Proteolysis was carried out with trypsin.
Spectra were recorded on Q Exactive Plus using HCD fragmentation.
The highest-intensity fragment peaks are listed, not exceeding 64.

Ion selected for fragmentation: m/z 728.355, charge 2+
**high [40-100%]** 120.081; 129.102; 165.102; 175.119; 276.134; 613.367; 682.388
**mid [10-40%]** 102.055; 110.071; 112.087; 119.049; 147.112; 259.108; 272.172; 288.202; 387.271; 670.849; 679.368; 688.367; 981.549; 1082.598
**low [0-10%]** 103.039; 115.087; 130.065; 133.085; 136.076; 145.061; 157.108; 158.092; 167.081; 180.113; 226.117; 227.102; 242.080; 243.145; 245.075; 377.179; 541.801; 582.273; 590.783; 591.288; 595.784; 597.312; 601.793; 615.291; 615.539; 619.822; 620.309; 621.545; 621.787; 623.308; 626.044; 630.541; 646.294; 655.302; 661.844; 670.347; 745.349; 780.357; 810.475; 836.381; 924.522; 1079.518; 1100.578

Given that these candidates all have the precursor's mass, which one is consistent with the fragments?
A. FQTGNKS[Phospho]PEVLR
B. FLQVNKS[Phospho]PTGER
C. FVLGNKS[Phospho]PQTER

Answer: A

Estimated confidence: 0.99
Ion assignments: 102.055: E immonium, 112.087: R-NH3 immonium, 120.081: F immonium, 157.108: y(1)-H2O, 158.092: y(1)-NH3, 175.119: y(1), 227.102: internal PE, 243.145: internal NK, 259.108: b(2)-NH3, 276.134: b(2), 288.202: y(2), 377.179: b(3), 387.271: y(3), 541.801: y(10)-H3PO4++, 582.273: y(10)-NH3++, 590.783: y(10)++, 591.288: y(10)++ M+1, 613.367: y(5), 646.294: y(11)-NH3++, 679.368: precursor-H3PO4++, 682.388: y(6)-H3PO4, 745.349: b(7)-H3PO4, 780.357: y(6), 810.475: y(7)-H3PO4, 924.522: y(8)-H3PO4, 981.549: y(9)-H3PO4, 1079.518: y(9), 1082.598: y(10)-H3PO4